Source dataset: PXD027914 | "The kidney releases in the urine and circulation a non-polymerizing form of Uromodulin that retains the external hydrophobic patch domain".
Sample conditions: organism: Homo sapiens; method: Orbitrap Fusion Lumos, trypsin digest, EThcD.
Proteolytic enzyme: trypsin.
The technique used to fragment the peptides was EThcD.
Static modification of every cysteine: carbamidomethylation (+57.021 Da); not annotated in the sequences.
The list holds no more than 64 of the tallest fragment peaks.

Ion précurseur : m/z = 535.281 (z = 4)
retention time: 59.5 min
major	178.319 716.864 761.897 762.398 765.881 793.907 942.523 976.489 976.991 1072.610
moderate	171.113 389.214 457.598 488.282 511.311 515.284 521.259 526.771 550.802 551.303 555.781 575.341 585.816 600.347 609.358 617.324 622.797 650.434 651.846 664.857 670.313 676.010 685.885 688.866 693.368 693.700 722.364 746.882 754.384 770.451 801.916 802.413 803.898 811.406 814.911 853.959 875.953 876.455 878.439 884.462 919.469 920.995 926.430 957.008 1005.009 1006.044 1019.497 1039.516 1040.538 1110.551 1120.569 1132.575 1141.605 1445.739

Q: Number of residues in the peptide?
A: 20 residues.

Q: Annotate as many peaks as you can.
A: 171.113 [b2] | 389.214 [c4] | 515.284 [z9++] | 550.802 [z10++] | 551.303 [y15+++] | 555.781 [c11++] | 609.358 [z5] | 617.324 [c6] | 664.857 [z12++] | 693.368 [z13++] | 722.364 [c14++] | 754.384 [c7] | 761.897 [z14++] | 762.398 [z14++ iso1] | 765.881 [c15++] | 811.406 [c8] | 875.953 [z16++] | 876.455 [z16++ iso1] | 878.439 [c17++] | 919.469 [z17++] | 926.430 [c9] | 976.489 [z18++] | 976.991 [z18++ iso1] | 1005.009 [c19++] | 1039.516 [c10] | 1110.551 [c11]

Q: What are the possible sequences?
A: IGNSDIHGDLAYVASQPRPK
P(correct): 0.99

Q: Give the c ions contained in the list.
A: c4, c6, c7, c8, c9, c10, c11, c14, c15, c17 and c19.